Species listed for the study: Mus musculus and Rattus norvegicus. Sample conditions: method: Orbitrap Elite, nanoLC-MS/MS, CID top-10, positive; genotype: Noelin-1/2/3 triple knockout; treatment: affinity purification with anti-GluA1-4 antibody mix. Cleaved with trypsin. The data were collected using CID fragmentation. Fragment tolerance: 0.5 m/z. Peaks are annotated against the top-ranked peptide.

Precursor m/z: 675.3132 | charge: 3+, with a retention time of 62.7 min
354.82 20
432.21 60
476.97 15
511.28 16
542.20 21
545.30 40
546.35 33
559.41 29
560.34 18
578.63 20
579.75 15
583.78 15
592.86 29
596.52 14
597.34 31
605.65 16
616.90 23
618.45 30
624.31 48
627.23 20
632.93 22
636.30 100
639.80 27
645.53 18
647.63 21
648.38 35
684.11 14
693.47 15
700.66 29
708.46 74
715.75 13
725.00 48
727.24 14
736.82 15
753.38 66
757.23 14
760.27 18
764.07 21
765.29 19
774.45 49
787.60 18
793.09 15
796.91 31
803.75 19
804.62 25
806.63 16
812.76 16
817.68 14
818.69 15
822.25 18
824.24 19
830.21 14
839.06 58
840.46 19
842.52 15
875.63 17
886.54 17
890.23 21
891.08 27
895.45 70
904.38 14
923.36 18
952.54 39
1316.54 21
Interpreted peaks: 354.82 = y5^2+ | 432.21 = y3 | 511.28 = b4 | 542.20 = y8^2+ | 545.30 = y4 | 592.86 = y9^2+ | 624.31 = b5 | 636.30 = y10^2+ | 700.66 = y11^2+ | 708.46 = y5 | 753.38 = b6 | 757.23 = y12^2+ | 796.91 = b13^2+ | 840.46 = b7 | 886.54 = y14-H2O^2+ | 895.45 = y14^2+ | 952.54 = y7 | 1316.54 = b11
Rank 1: YAYLLESTMN(+0.98)EYIEQR
Match confidence: 98%
Could also be: nothing close
Modifications: deamidation on N10 | Formula: C90H134N20O31S | Precursor error: -3.3 ppm | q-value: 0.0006